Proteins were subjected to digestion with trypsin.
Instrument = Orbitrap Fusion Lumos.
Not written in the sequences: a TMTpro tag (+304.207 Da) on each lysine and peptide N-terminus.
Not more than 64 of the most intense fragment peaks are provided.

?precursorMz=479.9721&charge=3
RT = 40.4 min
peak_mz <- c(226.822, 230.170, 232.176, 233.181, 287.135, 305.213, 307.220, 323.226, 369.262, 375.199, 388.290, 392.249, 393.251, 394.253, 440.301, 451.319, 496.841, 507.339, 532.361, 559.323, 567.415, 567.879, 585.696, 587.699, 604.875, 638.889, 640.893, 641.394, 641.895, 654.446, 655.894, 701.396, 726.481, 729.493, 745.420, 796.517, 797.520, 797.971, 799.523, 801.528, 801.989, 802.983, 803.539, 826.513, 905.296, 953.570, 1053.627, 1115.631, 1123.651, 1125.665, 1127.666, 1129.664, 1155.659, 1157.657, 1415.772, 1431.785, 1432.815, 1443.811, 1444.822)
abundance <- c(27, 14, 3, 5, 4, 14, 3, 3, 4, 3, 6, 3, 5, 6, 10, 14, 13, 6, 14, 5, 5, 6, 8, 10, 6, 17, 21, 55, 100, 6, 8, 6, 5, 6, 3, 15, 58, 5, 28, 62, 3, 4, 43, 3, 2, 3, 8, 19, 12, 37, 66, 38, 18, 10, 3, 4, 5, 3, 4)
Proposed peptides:
  KAALAAER (0.90)
PTMs: only the fixed ones | Theoretical neutral mass: 1436.8960 Da | Precursor mass error: -1.1 ppm | Explained intensity: 9% | Cleavages seen: 5 of 7 | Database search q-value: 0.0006 | Measured neutral mass: 1436.894 Da
Annotation: 287.14 (y2-NH3); 305.21 (intact tag); 369.26 (b1++); 375.20 (y3); 440.30 (b3++); 496.84 (b4++); 532.36 (b5++); 559.32 (y5); 567.88 (b6++); 701.40 (y7)